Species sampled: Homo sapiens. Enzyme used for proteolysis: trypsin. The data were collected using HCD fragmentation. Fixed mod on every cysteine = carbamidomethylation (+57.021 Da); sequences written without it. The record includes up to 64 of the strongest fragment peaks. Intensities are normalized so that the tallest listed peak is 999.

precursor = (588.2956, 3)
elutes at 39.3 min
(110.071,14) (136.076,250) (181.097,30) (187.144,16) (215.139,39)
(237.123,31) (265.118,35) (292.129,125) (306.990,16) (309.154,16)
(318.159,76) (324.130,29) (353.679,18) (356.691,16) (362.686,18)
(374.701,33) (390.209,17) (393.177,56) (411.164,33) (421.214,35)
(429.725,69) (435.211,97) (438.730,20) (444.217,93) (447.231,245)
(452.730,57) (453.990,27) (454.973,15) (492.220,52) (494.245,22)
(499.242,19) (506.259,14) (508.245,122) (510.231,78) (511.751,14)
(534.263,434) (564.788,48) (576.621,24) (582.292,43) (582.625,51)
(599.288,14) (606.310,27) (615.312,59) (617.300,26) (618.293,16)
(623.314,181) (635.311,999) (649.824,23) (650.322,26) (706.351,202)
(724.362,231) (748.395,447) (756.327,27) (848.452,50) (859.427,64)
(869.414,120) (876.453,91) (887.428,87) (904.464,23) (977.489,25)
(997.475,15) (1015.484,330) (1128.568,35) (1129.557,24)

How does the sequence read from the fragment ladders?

Converting the precursor at m/z 588.2956 (3+) to neutral mass gives 1761.865 Da.

y series, C-terminal end first, starting from the mass of water plus a proton (19.018):
y 390.209: +371.191 = a gap that this step does not resolve
y 447.231: +57.022 = G
y 534.263: +87.032 = S
y 635.311: +101.048 = T
y 748.395: +113.084 = L/I
y 876.453: +128.058 = Q
Remainder from the last y ion to MH+: 886.42 = a gap that this step does not resolve

The b series goes from the N-terminus, and its starting value is a proton (1.007):
b 324.130: +323.123 = possibly H + W
b 411.164: +87.034 = S
b 510.231: +99.067 = V
b 623.314: +113.083 = L/I
b 724.362: +101.048 = T
b 887.428: +163.066 = Y
b 1015.484: +128.056 = Q
b 1128.568: +113.084 = L/I

Combined: [323.123 Da]SVLTYQLTSG[371.191 Da]. These steps give only the mass of each gap. L is written for L/I.

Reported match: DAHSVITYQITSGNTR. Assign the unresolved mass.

The gap of 323.123 is DAH, calculated 323.123.
The gap of 371.191 is NTR, calculated 371.192.
Whole peptide: calculated 1761.865 Da, measured 1761.865.

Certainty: 99%
What each peak is: 110.071 [imm H]; 136.076 [imm Y]; 187.144 [internal IT-28]; 215.139 [internal IT]; 237.123 [internal TY-28]; 265.118 [internal TY]; 292.129 [internal YQ]; 309.154 [y6-18^2]; 318.159 [y6^2]; 324.130 [b3]; 353.679 [b7-18^2]; 362.686 [b7^2]; 374.701 [y7^2]; 390.209 [y3]; 393.177 [internal TYQ]; 411.164 [b4]; 429.725 [y8-18^2]; 435.211 [b8-18^2]; 438.730 [y8^2]; 444.217 [b8^2]; 447.231 [y4]; 492.220 [b5-18]; 499.242 [b9-18^2]; 506.259 [internal ITYQ]; 508.245 [b9^2]; 510.231 [b5]; 511.751 [y9-17^2]; 534.263 [y5]; 564.788 [b10^2]; 582.292 [precursor-18^3]; 582.625 [precursor-17^3]; 606.310 [b11-18^2]; 615.312 [b11^2]; 617.300 [y6-18]; 623.314 [b6]; 635.311 [y6]; 649.824 [b12-18^2]; 650.322 [b12-18^2 M+1]; 706.351 [b7-18]; 724.362 [b7]; 748.395 [y7]; 859.427 [y8-17]; 869.414 [b8-18]; 876.453 [y8]; 887.428 [b8]; 997.475 [b9-18]; 1015.484 [b9]; 1128.568 [b10]